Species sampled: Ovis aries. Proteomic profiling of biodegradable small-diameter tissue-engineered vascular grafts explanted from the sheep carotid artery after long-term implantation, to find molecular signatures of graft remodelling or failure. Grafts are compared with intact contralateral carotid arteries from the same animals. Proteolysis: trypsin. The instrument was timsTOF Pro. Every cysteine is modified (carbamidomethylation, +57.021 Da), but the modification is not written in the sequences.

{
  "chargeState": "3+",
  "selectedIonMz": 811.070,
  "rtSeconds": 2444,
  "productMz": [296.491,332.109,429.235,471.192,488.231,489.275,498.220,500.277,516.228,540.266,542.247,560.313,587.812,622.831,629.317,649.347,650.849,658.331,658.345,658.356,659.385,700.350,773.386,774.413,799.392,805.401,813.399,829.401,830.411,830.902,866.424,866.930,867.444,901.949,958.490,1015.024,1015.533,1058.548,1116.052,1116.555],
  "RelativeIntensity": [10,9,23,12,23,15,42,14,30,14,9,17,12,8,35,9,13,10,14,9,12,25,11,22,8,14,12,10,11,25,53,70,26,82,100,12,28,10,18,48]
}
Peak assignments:
y4+: 489.28
y5+: 560.31
y6+: 659.39
y7+: 774.41
y12++: 622.83
y13++: 658.36
y15++: 773.39
y16++: 830.90
y17++: 866.42
y18++: 901.95
y19++: 958.49
y20++: 1015.02
y21++: 1058.55
y22++: 1116.05
b5+: 516.23
b6+: 629.32
b7+: 700.35
b17++: 829.40
y13-H2O++: 649.35
b5-H2O+: 498.22
a5+: 488.23
precursor-NH3+++: 805.40
internal EDS: 332.11
internal DSLL: 429.24
y17++ M+1: 866.93
y20++ M+1: 1015.53
Proposed sequence: AEDSLLAADETAAKAEADVASLNR
Confidence: very high, 99%
PTMs: none; Molecular formula: C100H167N29O41; Share of listed intensity explained: 77%; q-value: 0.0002